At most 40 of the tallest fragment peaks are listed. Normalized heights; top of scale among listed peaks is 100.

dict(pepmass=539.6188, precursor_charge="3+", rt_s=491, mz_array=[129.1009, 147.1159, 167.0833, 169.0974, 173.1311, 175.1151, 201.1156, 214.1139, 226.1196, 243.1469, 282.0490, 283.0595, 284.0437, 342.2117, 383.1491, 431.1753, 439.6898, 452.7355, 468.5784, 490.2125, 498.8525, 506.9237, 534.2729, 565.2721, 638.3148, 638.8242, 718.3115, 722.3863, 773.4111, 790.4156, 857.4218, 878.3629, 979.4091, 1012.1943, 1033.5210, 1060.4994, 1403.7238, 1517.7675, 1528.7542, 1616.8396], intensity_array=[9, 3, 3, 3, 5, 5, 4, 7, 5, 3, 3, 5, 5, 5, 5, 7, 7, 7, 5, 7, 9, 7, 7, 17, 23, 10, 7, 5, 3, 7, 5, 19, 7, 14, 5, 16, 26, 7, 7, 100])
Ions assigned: 565.2721 = y4, 790.4156 = y6, 452.7355 = y7^2, 1033.5210 = y8, 638.3148 = y10^2, 1403.7238 = y11, 468.5784 = y11^3, 1517.7675 = y12, 342.2117 = b3, 1616.8396 = parent
Candidate: VNKELENPKFQDR
Match confidence: 0.99
Modified residues: none
Calculated mass: 1615.8318 Da
Error: +1.7 ppm
Intensity explained: 50%
Backbone bonds with an ion: 7 of 12
Neutral mass: 1615.835 Da
Order taken from the database: E4-L5, P8-K9, F10-R13

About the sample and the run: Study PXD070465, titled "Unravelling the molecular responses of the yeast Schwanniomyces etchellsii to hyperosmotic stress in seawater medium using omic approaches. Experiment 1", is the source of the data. Schwanniomyces etchellsii was grown in freshwater-based (YPD) or seawater-based (SW-YPD) medium and sampled at different growth stages. Proteomes were compared to find molecular features behind its halotolerance. Conditions of this sample: organism: Schwanniomyces etchellsii; strain: CECT 11406; material: yeast cells. The proteins were cleaved with trypsin. The peptides were measured on TripleTOF 6600+.